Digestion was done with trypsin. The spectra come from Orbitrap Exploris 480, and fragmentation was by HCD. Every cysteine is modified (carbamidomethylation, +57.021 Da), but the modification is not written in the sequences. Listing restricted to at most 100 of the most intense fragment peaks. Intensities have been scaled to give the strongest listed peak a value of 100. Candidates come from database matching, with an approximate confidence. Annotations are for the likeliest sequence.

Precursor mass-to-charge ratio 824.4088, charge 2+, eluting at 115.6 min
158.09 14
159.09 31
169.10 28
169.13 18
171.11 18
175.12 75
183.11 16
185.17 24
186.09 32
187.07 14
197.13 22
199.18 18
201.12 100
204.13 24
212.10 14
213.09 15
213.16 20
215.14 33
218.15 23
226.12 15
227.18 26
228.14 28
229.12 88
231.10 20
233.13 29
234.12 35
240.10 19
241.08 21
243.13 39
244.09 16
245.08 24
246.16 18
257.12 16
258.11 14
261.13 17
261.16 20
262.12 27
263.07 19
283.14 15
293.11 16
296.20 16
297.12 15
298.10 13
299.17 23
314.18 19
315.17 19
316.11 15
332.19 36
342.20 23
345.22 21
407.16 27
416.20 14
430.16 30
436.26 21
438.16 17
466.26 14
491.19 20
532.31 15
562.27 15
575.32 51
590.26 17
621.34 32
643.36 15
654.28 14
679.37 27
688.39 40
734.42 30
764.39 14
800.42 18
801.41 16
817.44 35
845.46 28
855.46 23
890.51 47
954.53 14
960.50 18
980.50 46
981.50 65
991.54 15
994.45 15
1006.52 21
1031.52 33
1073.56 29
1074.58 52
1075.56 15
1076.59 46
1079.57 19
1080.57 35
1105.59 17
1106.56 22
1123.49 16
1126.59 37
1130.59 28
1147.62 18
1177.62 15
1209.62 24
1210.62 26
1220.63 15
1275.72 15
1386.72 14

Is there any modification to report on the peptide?
The answer is no.

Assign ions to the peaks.
218.15 → y2 +AK
436.26 → y4 +FA
621.34 → y6 +GQ
734.42 → y7 +I
890.51 → y9 +GV
1076.59 → y10 +W
1147.62 → y11 +A
245.08 → b2 +DE
430.16 → b4 +QG
201.12 → y2-17
1130.59 → y11-17
1386.72 → y14-17
159.09 → W immonium

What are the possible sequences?
DEQGAAWGVIGQFAAK
How sure: firm
Likely interfering peptide: NFNDVQEGDQLEVYEITEVAR, 3+, precursor 823.39. Ions: y1 175.12, y2 246.16, b2 262.12, y3 345.22, b4 491.19, y5 575.32, y7 817.44, y8 980.50, y9 1079.57